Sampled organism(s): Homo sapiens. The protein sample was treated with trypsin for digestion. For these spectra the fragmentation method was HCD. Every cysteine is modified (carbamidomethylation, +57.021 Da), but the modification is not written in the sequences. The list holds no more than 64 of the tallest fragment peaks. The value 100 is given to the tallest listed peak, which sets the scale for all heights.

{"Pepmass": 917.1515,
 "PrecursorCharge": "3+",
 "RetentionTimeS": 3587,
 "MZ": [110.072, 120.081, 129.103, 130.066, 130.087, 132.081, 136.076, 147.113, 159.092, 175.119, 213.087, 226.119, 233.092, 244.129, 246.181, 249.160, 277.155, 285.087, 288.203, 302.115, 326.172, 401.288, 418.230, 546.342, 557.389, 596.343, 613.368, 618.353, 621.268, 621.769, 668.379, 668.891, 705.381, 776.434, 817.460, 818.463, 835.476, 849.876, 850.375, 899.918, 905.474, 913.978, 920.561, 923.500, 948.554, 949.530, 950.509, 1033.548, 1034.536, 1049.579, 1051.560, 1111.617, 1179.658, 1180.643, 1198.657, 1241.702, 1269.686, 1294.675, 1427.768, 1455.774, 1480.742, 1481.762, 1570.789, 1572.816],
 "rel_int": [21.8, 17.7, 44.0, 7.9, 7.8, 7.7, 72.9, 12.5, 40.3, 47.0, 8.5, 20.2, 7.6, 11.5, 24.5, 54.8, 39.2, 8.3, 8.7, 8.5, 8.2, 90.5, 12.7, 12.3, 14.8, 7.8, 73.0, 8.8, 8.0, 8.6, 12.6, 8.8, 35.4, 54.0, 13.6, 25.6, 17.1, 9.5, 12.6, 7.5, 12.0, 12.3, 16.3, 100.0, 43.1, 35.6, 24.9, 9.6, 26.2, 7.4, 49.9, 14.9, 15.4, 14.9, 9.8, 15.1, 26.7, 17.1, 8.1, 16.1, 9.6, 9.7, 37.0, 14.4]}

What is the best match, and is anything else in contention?
RLYITTSLYSAWDKQFYPDLIR
Confidence: firm

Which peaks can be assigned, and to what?
120.08 (imm F), 136.08 (imm Y), 159.09 (imm W), 175.12 (y1), 213.09 (internal PD), 244.13 (internal DK), 249.16 (internal LY-CO), 277.16 (internal LY), 288.20 (y2), 302.12 (internal WD), 326.17 (internal PDL), 401.29 (y3), 546.34 (b4), 596.34 (y5-NH3), 613.37 (y5), 776.43 (y6), 817.46 (b7-H2O), 835.48 (b7), 913.98 (b15^2), 920.56 (a8), 923.50 (y7), 948.55 (b8), 1033.55 (y8-H2O), 1034.54 (y8-NH3), 1051.56 (y8), 1111.62 (b9), 1179.66 (y9), 1180.64 (b10-H2O), 1198.66 (b10), 1269.69 (b11), 1294.68 (y10), 1427.77 (a12), 1455.77 (b12), 1480.74 (y11), 1570.79 (b13)